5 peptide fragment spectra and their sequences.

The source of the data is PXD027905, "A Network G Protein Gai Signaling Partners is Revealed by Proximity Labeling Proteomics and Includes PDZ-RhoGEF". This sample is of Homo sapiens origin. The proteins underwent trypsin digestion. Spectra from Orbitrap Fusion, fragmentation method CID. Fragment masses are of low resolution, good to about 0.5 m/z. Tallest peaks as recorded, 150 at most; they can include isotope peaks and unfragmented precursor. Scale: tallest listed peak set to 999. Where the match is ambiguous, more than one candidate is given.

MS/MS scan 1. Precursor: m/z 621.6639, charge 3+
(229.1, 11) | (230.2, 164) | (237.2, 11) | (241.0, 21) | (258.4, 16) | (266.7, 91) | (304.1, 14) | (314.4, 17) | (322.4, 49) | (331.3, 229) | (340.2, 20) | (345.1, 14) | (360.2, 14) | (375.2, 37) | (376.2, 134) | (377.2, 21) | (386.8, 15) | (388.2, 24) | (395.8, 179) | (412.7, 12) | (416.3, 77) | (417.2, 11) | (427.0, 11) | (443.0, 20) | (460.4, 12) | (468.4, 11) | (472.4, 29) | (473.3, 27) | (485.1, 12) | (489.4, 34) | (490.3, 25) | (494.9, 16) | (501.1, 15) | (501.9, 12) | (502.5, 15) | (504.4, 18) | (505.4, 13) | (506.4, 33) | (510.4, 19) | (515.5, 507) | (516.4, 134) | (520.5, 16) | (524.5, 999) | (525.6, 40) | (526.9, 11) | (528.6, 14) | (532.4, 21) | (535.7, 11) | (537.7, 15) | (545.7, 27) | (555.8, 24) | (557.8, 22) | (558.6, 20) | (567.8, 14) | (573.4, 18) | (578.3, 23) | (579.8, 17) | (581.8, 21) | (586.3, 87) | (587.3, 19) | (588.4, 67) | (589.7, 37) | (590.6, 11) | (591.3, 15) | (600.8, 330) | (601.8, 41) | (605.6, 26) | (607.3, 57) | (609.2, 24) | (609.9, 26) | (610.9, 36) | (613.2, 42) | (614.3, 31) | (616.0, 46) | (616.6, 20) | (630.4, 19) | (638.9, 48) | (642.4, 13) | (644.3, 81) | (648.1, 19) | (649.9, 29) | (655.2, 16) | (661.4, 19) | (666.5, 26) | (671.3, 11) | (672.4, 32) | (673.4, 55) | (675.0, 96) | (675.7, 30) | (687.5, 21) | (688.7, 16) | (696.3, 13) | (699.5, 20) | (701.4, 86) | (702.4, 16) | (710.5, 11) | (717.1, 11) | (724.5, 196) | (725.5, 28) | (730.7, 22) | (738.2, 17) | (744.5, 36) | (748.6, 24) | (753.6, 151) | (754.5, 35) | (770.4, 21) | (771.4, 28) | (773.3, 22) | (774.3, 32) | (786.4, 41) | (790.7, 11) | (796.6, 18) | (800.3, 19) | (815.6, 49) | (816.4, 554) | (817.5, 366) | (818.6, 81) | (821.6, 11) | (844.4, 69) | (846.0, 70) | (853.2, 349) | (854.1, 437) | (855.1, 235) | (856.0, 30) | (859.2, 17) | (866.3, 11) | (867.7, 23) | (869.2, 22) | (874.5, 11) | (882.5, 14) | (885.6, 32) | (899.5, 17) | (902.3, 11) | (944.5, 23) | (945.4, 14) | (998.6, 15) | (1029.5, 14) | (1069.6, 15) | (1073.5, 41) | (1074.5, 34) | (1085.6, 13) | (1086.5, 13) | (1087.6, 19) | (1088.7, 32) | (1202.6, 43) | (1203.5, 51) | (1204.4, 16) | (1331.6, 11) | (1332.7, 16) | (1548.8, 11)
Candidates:
  [TMT6plex]-WVWDQEEERK[TMT6plex]: 99%
Precursor error: -1.6 ppm | Organism: Homo sapiens | Measured neutral mass: 1861.970 Da | Residues whose order the peaks leave open: none
Peak identities:
266.7,y2++
331.3,y3++
376.2,y1+
377.2,y1+ iso1
395.8,y4++
416.3,b1+
417.2,b1+ iso1
515.5,b2+ or y6-H2O++
524.5,y6++
532.4,y2+
581.8,y7++
644.3,y3-NH3+
673.4,a3+
675.0,y8++
701.4,b3+
702.4,b3+ iso1
724.5,y9++
744.5,b9++
816.4,b4+
817.5,b4+ iso1
944.5,b5+
945.4,b5+ iso1
1073.5,b6+
1074.5,b6+ iso1
1202.6,b7+

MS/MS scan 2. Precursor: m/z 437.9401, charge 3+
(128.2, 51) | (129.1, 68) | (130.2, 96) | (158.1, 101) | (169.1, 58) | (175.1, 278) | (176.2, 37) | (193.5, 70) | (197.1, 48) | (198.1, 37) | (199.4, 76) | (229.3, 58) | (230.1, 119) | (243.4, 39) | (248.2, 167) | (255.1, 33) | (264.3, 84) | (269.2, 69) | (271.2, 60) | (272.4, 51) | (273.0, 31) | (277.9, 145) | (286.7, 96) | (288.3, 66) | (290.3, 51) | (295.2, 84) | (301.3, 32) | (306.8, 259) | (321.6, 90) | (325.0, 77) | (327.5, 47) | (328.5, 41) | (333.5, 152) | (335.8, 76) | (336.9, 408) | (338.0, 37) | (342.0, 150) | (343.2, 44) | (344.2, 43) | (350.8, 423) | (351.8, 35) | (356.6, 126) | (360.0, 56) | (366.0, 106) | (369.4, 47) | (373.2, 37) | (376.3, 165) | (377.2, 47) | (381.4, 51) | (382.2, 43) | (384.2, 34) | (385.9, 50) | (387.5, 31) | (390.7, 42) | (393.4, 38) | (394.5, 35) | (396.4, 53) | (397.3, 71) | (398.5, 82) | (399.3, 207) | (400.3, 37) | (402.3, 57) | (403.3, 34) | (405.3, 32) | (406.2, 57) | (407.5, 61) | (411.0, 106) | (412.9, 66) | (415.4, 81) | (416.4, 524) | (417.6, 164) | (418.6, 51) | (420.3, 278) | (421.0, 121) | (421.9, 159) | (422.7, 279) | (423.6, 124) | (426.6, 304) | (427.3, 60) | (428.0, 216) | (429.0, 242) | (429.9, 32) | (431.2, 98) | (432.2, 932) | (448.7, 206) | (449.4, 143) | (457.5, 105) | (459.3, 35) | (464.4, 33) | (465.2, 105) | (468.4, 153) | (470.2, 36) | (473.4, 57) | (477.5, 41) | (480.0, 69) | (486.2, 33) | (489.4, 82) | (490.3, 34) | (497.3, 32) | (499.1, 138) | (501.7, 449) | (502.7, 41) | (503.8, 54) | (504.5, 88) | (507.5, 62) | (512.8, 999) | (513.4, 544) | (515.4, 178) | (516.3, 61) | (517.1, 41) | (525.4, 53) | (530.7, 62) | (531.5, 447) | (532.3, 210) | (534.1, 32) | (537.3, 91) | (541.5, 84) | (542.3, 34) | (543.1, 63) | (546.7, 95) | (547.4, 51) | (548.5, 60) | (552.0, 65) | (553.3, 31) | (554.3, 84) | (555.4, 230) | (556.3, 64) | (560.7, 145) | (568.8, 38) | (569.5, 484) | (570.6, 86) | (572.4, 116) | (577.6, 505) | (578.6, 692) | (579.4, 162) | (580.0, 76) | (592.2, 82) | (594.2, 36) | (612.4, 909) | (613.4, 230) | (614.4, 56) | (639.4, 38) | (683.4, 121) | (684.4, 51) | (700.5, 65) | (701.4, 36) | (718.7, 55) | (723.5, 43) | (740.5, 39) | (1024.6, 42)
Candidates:
  [TMT6plex]-RVSQPVQLR: 99%
Precursor error: -0.1 ppm | Organism: Homo sapiens | Measured neutral mass: 1310.798 Da | Residues whose order the peaks leave open: R1-S3
Peak identities:
158.1,y1-NH3+
175.1,y1+
286.7,b3++
288.3,y2+
306.8,y5++
342.0,b4-H2O++
350.8,b4++
399.3,b5++ or y3-NH3+
416.4,y3+
417.6,y3+ iso1
432.2,precursor-H2O+++
448.7,b6++
457.5,a2+
468.4,b2-NH3+
512.8,b7++
515.4,y4+
516.3,y4+ iso1
555.4,b3-NH3+
556.3,b3-NH3+ iso1
569.5,b8++
572.4,b3+
612.4,y5+
613.4,y5+ iso1
700.5,b4+
701.4,b4+ iso1
740.5,y6+
1024.6,b7+

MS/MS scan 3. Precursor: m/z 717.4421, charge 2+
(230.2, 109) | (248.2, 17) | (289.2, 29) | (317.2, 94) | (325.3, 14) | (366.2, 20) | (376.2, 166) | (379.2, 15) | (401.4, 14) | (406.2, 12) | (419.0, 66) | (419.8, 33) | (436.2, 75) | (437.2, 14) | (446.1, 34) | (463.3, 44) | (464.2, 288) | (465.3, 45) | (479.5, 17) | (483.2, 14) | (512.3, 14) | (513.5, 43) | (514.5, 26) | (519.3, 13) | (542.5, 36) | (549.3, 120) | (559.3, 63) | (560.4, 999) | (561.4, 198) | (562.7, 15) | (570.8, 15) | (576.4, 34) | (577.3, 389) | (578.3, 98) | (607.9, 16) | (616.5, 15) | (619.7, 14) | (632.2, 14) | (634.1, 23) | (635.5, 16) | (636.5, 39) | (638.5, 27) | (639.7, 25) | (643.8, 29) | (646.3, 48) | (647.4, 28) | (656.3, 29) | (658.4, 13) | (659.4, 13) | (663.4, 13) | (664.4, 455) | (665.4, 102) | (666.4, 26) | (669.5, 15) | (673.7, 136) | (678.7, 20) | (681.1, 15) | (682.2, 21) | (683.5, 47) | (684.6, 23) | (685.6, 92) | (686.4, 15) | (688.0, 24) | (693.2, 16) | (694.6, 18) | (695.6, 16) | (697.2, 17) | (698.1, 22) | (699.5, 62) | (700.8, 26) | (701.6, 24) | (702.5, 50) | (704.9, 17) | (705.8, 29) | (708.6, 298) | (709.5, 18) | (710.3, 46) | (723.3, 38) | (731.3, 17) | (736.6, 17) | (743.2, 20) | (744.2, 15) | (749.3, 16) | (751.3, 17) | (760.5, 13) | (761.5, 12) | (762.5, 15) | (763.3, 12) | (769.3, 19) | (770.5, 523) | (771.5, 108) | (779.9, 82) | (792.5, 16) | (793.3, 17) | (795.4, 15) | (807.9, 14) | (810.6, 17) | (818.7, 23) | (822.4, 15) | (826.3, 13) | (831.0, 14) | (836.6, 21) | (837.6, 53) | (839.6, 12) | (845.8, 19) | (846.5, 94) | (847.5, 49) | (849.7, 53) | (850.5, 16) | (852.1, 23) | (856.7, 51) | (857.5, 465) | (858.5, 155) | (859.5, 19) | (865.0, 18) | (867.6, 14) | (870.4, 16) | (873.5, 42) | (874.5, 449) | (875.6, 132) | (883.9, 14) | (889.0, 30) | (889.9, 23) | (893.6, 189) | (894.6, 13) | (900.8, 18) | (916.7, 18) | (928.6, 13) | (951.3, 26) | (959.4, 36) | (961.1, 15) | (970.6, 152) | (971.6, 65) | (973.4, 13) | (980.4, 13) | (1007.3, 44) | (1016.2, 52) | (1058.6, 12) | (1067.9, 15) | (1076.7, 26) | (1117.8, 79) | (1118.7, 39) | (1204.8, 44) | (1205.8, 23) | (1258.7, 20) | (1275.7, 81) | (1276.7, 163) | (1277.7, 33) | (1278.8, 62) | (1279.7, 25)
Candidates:
  [TMT6plex]-SFISPIPSK[TMT6plex]: 99%
Precursor error: +0.1 ppm | Organism: Homo sapiens | Measured neutral mass: 1432.870 Da | Residues whose order the peaks leave open: P5-I6
Peak identities:
289.2,a1+
317.2,b1+
376.2,y1+
436.2,a2+
463.3,y2+
464.2,b2+
465.3,b2+ iso1
549.3,a3+
560.4,y3+
561.4,y3+ iso1
577.3,b3+
578.3,b3+ iso1
664.4,b4+
665.4,b4+ iso1
708.6,precursor-H2O++
770.5,y5+
771.5,y5+ iso1
846.5,a6+
857.5,y6+
858.5,y6+ iso1
874.5,b6+
875.6,b6+ iso1
970.6,y7+
971.6,b7+
1117.8,y8+
1118.7,y8+ iso1

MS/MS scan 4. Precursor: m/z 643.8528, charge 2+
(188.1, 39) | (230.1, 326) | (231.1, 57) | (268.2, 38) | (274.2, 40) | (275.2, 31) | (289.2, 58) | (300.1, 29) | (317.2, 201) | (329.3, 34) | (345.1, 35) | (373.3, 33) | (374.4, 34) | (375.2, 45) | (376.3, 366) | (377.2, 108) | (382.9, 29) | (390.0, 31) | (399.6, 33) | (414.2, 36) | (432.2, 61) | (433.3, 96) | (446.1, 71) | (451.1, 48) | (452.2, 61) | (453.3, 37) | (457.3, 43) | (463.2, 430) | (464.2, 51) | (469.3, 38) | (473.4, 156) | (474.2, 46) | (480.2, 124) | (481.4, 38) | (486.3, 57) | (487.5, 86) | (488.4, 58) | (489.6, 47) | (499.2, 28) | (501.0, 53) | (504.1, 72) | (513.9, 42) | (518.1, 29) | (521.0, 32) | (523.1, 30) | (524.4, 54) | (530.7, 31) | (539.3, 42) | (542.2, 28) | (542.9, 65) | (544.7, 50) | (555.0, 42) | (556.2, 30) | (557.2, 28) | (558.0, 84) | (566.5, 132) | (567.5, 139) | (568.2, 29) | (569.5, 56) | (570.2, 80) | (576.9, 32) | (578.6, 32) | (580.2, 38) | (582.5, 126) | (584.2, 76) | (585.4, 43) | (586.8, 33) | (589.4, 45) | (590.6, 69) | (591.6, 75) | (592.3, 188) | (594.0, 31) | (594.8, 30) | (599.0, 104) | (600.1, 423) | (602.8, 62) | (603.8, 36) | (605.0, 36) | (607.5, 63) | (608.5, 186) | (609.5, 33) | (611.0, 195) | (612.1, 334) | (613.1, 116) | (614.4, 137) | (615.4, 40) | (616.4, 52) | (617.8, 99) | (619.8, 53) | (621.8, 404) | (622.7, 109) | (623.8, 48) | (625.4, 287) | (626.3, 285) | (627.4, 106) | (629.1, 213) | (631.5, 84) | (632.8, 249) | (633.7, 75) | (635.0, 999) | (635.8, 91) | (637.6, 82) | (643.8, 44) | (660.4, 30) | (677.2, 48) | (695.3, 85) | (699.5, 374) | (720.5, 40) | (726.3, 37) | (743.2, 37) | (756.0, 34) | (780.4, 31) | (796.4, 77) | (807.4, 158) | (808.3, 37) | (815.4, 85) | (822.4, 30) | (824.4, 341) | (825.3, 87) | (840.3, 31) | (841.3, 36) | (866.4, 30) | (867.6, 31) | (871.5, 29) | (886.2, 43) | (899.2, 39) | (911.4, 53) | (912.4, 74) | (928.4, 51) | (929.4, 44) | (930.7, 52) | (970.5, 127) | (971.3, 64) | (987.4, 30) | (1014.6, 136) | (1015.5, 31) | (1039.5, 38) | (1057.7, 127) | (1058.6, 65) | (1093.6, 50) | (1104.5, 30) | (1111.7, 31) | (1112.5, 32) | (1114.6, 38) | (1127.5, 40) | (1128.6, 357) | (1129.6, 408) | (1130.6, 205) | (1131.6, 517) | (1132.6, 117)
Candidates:
  [TMT6plex]-SYSQESK[TMT6plex]: 98%
Precursor error: -0.7 ppm | Organism: Homo sapiens | Measured neutral mass: 1285.691 Da | Residues whose order the peaks leave open: S3-Q4
Peak identities:
289.2,a1+
317.2,b1+
376.3,y1+
377.2,y1+ iso1
463.2,y2+
464.2,y2+ iso1
480.2,b2+
539.3,a3+
592.3,y3+
635.0,precursor-H2O++
695.3,b4+
807.4,y5+
808.3,y5+ iso1
824.4,b5+
825.3,b5+ iso1
911.4,b6+
970.5,y6+
971.3,y6+ iso1

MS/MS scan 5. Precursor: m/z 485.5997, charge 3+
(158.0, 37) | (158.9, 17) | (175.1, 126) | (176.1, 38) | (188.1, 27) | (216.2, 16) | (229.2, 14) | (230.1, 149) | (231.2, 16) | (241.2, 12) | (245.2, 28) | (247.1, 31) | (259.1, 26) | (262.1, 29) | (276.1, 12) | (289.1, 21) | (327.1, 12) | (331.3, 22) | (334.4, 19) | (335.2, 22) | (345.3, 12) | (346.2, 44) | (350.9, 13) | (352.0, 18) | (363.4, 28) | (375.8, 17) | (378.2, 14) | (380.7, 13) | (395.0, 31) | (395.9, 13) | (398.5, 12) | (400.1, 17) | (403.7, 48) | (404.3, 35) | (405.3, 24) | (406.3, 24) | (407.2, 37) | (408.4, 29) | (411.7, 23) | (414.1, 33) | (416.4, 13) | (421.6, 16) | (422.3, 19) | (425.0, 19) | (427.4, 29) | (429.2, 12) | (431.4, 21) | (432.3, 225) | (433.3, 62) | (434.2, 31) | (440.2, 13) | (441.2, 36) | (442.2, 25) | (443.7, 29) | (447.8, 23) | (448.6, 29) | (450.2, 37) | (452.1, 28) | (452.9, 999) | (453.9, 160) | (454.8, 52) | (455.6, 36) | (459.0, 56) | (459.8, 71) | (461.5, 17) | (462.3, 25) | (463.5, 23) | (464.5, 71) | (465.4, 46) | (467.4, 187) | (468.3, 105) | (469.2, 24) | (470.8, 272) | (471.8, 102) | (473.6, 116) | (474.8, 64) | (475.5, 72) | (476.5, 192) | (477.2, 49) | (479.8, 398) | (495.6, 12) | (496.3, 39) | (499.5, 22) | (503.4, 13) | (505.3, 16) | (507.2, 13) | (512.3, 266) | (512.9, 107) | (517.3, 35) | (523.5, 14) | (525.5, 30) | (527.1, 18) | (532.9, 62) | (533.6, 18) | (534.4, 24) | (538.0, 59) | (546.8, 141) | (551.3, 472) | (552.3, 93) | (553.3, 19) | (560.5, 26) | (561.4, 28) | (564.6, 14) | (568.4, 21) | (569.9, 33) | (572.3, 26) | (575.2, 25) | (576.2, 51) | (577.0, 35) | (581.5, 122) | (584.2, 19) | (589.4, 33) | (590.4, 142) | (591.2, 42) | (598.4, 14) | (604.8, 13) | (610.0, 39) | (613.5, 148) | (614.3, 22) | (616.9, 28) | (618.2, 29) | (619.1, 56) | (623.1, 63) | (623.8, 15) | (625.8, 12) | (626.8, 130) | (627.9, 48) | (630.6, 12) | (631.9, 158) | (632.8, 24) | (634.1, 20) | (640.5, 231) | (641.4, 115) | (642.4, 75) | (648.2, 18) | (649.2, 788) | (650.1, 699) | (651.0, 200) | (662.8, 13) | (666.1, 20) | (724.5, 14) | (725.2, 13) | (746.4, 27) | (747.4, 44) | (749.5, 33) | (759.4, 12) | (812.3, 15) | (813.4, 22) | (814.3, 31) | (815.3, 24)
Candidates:
  [TMT6plex]-SDK[TMT6plex]DSTSTR: 99%
Precursor error: -0.4 ppm | Organism: Homo sapiens | Measured neutral mass: 1453.777 Da | Residues whose order the peaks leave open: S1-D2, K3-D4, S5-T6
Peak identities:
175.1,y1+
432.3,b2+
433.3,b2+ iso1
452.9,b4++
479.8,precursor-H2O+++
512.3,y7++
546.8,b6++
551.3,y5+
552.3,y5+ iso1
581.5,b7-H2O++
590.4,b7++
631.9,b8-H2O++